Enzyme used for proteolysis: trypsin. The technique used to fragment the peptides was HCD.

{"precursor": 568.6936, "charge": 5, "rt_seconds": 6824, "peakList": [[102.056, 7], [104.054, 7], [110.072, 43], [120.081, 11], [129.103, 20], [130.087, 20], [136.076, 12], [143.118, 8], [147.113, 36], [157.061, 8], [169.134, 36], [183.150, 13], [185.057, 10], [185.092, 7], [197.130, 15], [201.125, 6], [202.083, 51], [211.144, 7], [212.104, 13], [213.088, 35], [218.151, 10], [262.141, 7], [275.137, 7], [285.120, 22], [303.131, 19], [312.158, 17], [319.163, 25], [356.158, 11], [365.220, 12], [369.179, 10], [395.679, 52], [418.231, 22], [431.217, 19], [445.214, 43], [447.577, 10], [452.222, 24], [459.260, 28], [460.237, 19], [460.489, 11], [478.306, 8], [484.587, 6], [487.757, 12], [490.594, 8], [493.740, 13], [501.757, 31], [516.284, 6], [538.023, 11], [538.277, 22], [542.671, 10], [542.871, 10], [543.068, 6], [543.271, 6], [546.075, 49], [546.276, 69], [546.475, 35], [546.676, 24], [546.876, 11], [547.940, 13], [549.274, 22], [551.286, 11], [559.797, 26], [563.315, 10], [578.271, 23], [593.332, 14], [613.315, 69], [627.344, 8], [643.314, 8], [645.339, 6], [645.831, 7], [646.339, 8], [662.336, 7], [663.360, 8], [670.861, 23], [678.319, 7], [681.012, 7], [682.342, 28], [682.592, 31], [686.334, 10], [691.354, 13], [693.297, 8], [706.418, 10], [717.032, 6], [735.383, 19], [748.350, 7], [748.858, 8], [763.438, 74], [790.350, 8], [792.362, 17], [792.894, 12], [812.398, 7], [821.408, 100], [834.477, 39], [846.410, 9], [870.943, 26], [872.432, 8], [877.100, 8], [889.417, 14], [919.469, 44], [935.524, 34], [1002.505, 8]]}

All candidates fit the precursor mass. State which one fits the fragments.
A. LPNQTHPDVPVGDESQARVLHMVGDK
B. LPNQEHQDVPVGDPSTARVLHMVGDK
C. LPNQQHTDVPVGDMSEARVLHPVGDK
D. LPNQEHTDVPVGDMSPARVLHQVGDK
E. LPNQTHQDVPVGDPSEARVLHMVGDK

Candidate A, LPNQTHPDVPVGDESQARVLHMVGDK. Matched ions (b and y): 28 for A, 11 for B, 6 for C, 6 for D and 13 for E.

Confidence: very strong
Matched peaks: 821.408 y15^2+; 613.315 y17^3+; 546.276 y25^5+ isotope; 546.075 y25^5+; 919.469 y17^2+; 110.072 imm H; 147.113 y1; 546.475 y25^5+ 2nd isotope; 501.757 b9^2+; 870.943 y16^2+; 319.163 y3; 452.222 b8^2+; 546.676 y25^5+ 3rd isotope; 578.271 int. PNQTH; 670.861 y12^2+; 418.231 y4; 549.274 y5; 129.103 y1-H2O; 130.087 y1-NH3; 735.383 y13^2+; 312.158 int. PDV; 691.354 b6; 547.940 y15^3+; 183.150 a2; 792.894 y14^2+; 686.334 y6; 369.179 int. PVGD; 563.315 y10^2+; 447.577 y12^3+; 646.339 y18^3+; 627.344 y11^2+; 663.360 a6; 877.100 y24^3+; 1002.505 b9; 490.594 y13^3+; 102.056 imm E; 211.144 b2; 104.054 imm M; 275.137 y5^2+; 262.141 y2; 812.398 y15-H2O^2+; 681.012 b19^3+; 717.032 y20^3+